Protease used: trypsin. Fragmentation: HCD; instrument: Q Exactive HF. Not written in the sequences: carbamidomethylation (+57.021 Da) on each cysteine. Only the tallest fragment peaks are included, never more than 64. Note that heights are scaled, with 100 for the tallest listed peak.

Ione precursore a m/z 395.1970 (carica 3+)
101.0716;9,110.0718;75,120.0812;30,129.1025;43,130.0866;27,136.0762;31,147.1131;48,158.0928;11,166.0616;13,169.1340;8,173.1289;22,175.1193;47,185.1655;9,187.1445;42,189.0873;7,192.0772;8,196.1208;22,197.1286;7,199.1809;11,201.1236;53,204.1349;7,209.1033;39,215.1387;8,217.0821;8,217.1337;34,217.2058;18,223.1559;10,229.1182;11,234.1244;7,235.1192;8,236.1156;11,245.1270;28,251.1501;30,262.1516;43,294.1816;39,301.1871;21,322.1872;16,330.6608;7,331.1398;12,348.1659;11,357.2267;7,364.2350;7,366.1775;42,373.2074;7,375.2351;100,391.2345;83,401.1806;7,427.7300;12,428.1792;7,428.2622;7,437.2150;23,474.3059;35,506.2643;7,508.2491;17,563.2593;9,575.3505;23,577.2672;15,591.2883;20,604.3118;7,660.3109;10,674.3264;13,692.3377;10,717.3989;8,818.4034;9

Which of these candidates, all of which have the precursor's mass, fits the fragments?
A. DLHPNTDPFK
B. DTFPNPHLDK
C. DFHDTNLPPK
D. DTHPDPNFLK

DLHPNTDPFK, option A. Ion types: b and y; matched: 8 for A, 2 for B, 1 for C and 3 for D.

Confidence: very strong
Peaks accounted for: y3 at 391.2345; immonium H at 110.0718; a2 at 201.1236; y1 at 147.1131; y1-H2O at 129.1025; b3 at 366.1775; y2 at 294.1816; immonium F at 120.0812; y1-NH3 at 130.0866; y3(2+) at 196.1208; b3-H2O at 348.1659; b2 at 229.1182; b6-H2O at 660.3109; y7 at 818.4034; y4 at 506.2643; b6-H2O(2+) at 330.6608; internal PNTD at 428.1792